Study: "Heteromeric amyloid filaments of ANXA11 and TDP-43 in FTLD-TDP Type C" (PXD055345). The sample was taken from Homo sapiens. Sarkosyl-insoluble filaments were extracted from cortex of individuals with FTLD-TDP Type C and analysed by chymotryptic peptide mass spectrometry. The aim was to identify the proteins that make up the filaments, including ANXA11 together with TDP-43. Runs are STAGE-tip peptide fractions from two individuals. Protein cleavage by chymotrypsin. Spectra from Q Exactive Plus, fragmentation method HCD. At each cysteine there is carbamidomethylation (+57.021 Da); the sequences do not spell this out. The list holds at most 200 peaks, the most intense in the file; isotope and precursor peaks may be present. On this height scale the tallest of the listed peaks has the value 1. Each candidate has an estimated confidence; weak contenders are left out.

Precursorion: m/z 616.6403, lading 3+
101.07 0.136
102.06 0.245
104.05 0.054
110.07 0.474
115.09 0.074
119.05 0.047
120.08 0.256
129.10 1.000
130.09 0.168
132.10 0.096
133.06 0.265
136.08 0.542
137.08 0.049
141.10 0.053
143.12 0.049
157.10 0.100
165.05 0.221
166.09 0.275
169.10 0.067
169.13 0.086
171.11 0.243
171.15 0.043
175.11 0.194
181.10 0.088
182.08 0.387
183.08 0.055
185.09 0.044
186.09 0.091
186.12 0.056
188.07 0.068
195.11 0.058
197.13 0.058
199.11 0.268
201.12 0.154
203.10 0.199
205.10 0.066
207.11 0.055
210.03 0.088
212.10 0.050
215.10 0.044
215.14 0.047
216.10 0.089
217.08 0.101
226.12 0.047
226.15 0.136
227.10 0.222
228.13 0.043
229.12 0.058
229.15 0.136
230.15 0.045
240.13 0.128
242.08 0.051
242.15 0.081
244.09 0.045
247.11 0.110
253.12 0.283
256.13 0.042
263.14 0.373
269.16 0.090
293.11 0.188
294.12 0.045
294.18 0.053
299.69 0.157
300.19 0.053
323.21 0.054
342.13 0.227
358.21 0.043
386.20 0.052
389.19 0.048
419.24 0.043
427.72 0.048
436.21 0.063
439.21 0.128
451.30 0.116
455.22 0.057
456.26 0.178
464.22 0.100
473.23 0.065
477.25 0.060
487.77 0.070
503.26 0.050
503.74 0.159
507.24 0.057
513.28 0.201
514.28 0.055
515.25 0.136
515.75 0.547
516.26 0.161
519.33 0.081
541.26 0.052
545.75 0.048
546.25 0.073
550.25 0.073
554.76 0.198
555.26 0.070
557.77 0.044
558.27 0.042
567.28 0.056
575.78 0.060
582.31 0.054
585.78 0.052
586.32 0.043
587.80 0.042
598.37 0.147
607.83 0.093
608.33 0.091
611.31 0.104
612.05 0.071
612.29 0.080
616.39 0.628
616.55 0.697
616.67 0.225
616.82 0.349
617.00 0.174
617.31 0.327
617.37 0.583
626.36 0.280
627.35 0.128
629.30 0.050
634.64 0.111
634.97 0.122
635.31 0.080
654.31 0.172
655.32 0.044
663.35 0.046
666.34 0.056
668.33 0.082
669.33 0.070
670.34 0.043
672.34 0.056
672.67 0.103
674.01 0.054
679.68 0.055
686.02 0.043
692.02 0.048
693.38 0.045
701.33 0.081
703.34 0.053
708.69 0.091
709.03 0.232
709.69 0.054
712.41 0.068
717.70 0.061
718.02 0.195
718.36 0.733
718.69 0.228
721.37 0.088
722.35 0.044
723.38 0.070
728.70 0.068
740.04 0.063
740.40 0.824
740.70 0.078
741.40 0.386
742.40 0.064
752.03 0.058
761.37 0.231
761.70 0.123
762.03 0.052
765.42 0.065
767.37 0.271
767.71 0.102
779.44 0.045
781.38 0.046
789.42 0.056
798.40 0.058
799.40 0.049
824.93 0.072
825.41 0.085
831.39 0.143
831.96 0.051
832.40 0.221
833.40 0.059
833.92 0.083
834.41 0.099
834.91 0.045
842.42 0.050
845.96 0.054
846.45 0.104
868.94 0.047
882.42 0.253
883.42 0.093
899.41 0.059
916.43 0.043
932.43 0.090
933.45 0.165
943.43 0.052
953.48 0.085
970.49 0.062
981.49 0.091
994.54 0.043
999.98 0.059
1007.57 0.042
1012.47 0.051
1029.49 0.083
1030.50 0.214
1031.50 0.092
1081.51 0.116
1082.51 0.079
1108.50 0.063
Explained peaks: 101.07 -> immonium Q; 102.06 -> immonium E; 136.08 -> immonium Y; 137.08 -> immonium Y isotope; 182.08 -> y1; 183.08 -> y1 isotope; 244.09 -> int. AN(+0.98)G; 293.11 -> y2-H2O; 294.12 -> y2-H2O isotope; 342.13 -> int. PED; 386.20 -> int. QKE; 419.24 -> b8++; 439.21 -> y3; 456.26 -> b4; 473.23 -> int. SQKE; 513.28 -> b5; 514.28 -> b5 isotope; 541.26 -> b10++; 545.75 -> y9-H2O++; 546.25 -> y9-NH3++; 550.25 -> y4-NH3; 554.76 -> y9++; 555.26 -> y9++ isotope; 567.28 -> y4; 598.37 -> a6; 626.36 -> b6; 654.31 -> y5; 655.32 -> y5 isotope; 668.33 -> y11++; 712.41 -> a7; 723.38 -> b7-NH3; 740.40 -> b7; 741.40 -> b7 isotope; 824.93 -> b15-H2O++; 825.41 -> b15-NH3++; 833.92 -> b15++; 834.41 -> b15++ isotope; 834.91 -> b15++ 2nd isotope; 882.42 -> y7; 883.42 -> y7 isotope; 1081.51 -> b10; 1082.51 -> b10 isotope; 1108.50 -> y9
Candidate: LRAN(+0.98)GINPEDLSQKEY (highly likely)
Modifications: deamidation on N4 | Molecular formula: C79H126N22O29 | Theoretical neutral mass: 1846.9061 Da | Matched intensity: 24% | Bond coverage: 11 of 15 | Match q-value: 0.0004